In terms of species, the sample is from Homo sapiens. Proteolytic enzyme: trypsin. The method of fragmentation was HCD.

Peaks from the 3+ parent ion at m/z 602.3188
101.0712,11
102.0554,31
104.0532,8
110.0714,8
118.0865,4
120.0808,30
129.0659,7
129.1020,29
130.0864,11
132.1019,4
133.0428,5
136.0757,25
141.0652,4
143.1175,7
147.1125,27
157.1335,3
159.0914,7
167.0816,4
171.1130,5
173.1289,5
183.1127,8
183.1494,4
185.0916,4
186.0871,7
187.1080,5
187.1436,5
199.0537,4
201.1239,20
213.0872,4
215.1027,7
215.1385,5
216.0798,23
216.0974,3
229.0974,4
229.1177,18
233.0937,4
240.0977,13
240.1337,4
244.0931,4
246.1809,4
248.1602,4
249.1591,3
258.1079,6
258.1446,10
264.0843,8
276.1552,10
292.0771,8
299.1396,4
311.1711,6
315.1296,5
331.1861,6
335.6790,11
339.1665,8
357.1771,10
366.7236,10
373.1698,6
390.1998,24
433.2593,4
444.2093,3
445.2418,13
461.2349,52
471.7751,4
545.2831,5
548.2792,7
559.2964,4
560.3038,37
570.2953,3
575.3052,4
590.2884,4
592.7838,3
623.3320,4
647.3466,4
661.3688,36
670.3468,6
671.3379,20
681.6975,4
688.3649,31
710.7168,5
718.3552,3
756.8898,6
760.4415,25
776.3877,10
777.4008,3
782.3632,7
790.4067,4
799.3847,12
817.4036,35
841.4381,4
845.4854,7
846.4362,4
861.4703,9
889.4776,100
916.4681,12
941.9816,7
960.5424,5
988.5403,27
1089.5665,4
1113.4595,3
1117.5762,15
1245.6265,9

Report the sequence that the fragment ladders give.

Precursor m/z = 602.3188, charge = 3+, neutral mass = 1803.935 Da.

Starting from water plus a proton (19.018), the y series reads from the C-terminus:
y1 147.1125: +128.0947 = K
y2 276.1552: +129.0427 = E
y3 390.1998: +114.0446 = N
y4 461.2349: +71.0351 = A
y5 560.3038: +99.0689 = V
y6 688.3649: +128.0611 = Q
y7 817.4036: +129.0387 = E
y8 916.4681: +99.0645 = V
The gap from the last y ion to the whole peptide (MH+) is 888.47, which corresponds to unidentified residues

b series from the N-terminal end, starting value H+ (1.007):
b 433.2593: +432.2520 = unidentified residues
b 661.3688: +228.1095 = possibly D + L/I, or E + V, or M + P (order not shown)
b 760.4415: +99.0727 = V
b 889.4776: +129.0361 = E
b 988.5403: +99.0627 = V
b 1117.5762: +129.0359 = E
b 1245.6265: +128.0503 = Q

Result: {432.2520}{228.1095}VEVEQVANEK, incomplete where a mass is shown.

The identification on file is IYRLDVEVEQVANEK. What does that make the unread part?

432.2520 = IYR (calculated 432.249)
228.1095 = LD (calculated 228.111)
Calculated mass 1803.937 Da; observed 1803.935 Da.

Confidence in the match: high, 99%
Peaks accounted for:
imm Q 101.0712
imm E 102.0554
y1-H2O 129.1020
y1-NH3 130.0864
imm Y 136.0757
int VA-CO 143.1175
y1 147.1125
int VA 171.1130
int AN 186.0871
int DV-CO 187.1080
int LD-CO 201.1239
int DV 215.1027
int NE-CO 216.0974
int LD 229.1177
int EQ-H2O 240.0977
int NE 244.0931
a2 249.1591
int EQ 258.1079
y2-H2O 258.1446
y2 276.1552
int ANE 315.1296
b5 2+ 331.1861
y6-H2O 2+ 335.6790
int VEQ-H2O 339.1665
int VEQ 357.1771
y3-NH3 373.1698
y3 390.1998
b3 433.2593
y4-NH3 444.2093
b7 2+ 445.2418
y4 461.2349
int YRLD 548.2792
b9 2+ 559.2964
y5 560.3038
b10 2+ 623.3320
b5 661.3688
y6-H2O 670.3468
y6-NH3 671.3379
y6 688.3649
b13-NH3 2+ 756.8898
b6 760.4415
y7-H2O 799.3847
y7 817.4036
y14 2+ 846.4362
b7 889.4776
y8 916.4681
b8 988.5403
b9 1117.5762
b10 1245.6265